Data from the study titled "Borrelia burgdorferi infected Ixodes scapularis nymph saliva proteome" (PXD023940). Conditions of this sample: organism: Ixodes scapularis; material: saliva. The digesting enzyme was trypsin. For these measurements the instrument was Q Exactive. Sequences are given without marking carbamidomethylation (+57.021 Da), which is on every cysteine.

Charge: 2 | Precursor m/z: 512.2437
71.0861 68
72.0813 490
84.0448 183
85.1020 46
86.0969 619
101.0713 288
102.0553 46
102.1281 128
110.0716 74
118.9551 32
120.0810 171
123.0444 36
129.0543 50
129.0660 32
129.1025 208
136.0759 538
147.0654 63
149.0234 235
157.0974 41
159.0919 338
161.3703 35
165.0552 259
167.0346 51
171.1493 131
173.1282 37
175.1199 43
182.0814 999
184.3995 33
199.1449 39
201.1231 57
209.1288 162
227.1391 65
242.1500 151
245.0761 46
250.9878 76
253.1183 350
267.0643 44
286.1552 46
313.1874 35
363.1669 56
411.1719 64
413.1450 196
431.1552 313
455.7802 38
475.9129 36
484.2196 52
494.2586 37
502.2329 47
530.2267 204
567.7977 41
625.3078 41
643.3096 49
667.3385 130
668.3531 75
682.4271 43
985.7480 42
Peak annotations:
  182.0814 y1 +Y
  253.1183 y2 +A
  494.2586 y4 +LQ
  245.0761 b2 +ED
  431.1552 b3 +W
  530.2267 b4 +V
  643.3096 b5 +L
  363.1669 y3-18
  413.1450 b3-18
  102.0553 a1
  502.2329 a4
  242.1500 int(LQ)
  286.1552 int(WV)
  313.1874 int(LQA)
  72.0813 imm V
  84.0448 imm E-18
  86.0969 imm L/I
  101.0713 imm Q
  136.0759 imm Y
  159.0919 imm W
Call: EDWVLQAY (prob. 0.99)
Elemental formula: C48H66N10O15 | Calculated mass: 1022.4709 Da | Precursor error: +1.9 ppm | Intensity explained: 64% | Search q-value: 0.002 | Termini: one end was not made by the enzyme | Order taken from the database: E1-D2